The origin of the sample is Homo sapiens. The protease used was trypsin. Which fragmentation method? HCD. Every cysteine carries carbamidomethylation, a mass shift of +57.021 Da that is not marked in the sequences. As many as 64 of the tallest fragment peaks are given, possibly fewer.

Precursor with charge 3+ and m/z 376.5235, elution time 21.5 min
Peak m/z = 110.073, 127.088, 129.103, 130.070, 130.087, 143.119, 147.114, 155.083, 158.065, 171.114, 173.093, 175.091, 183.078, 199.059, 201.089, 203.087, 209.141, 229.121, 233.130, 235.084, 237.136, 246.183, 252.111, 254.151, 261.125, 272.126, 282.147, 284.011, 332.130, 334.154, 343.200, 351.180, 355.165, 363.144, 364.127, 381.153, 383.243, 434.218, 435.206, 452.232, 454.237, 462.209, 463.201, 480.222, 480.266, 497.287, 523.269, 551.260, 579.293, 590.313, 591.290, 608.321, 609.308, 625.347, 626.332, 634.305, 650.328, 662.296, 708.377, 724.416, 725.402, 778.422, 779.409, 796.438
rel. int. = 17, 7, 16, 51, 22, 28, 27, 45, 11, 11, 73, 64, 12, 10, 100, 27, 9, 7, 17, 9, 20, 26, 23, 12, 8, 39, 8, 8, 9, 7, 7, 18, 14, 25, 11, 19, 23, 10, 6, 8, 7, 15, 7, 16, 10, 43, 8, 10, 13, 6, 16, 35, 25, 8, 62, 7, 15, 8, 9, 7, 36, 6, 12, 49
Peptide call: MAEAVQ[+0.9840]NHVK
Estimated probability: 95%
Runners-up: MAEAVQN[+0.9840]HVK (confidence 5%)
Chemical formula: C47H78N14O16S
Monoisotopic mass: 1126.5441 Da
Precursor error: +4.1 ppm
Matched intensity: 44%
Cleavages seen: 8 of 9
Protein match: Thioredoxin reductase 2, mitochondrial (TXNRD2, Q9NNW7)
Measured neutral mass: 1126.549 Da
Ion assignments for the first candidate:
* 110.073 = Imm-H
* 129.103 = y1-H2O
* 130.087 = y1-NH3
* 147.114 = y1
* 175.091 = a2
* 203.087 = b2
* 246.183 = y2
* 272.126 = AEA internal
* 332.130 = b3
* 351.180 = NHV internal
* 381.153 = Q[+0.9840]NH internal
* 383.243 = y3
* 454.237 = y8-H2O++
* 480.222 = VQ[+0.9840]NH internal
* 497.287 = y4
* 609.308 = y5-NH3
* 626.332 = y5
* 708.377 = y6-NH3
* 725.402 = y6
* 779.409 = y7-NH3
* 796.438 = y7